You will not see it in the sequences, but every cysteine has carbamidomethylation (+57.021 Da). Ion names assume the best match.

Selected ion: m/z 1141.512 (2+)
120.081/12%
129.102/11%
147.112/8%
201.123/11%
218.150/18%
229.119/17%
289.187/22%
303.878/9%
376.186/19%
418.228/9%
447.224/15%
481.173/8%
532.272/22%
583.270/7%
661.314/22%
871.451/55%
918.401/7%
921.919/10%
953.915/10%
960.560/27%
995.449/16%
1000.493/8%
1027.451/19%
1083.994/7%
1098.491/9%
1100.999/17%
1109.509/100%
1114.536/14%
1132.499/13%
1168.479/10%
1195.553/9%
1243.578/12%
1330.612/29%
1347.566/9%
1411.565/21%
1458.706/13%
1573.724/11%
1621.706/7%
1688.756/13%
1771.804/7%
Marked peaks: y1 at 147.112 | y2 at 218.150 | y3 at 289.187 | y4 at 418.228 | y5 at 532.272 | y6 at 661.314 | y8 at 871.451 | y9 at 1000.493 | y10 at 1114.536 | y11 at 1243.578 | y12 at 1330.612 | y13 at 1458.706 | y14 at 1573.724 | y15 at 1688.756 | y16^2 at 918.401 | y17^2 at 953.915 | y18^2 at 1027.451 | y19^2 at 1083.994 | b2 at 229.119 | b3 at 376.186 | b4 at 447.224 | b10 at 1168.479 | b12 at 1411.565 | b14 at 1621.706 | y1-18 at 129.102 | y16-64 at 1771.804 | y17-64^2 at 921.919 | y18-64^2 at 995.449 | b12-64 at 1347.566 | a2 at 201.123 | parent-64^2 at 1109.509 | parent-18^2 at 1132.499 | int. FAM[+15.9949]D at 481.173 | int. PIENE at 583.270 | immonium F at 120.081
Top candidate: DIFAM[+15.9949]DDKSENEPIENEAAK
ID confidence: confident, 99%
Modified residues: oxidation on M5; Monoisotopic mass: 2281.0056 Da; Cleavages seen: 18 of 19; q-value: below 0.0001; Protein match: Succinate--CoA ligase [GDP-forming] subunit beta, mitochondrial (SUCLG2, Q96I99); Organism: Homo sapiens

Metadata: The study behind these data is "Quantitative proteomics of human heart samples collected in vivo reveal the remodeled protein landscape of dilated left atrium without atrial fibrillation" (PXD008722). Species sampled: Homo sapiens. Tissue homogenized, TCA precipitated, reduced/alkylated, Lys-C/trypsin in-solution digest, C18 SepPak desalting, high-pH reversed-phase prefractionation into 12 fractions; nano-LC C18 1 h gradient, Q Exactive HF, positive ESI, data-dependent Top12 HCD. Sample conditions: material: right atrium biopsy; clinical group: mitral valve regurgitation; fraction: 5. The protease used was trypsin. Ions fragmented via HCD.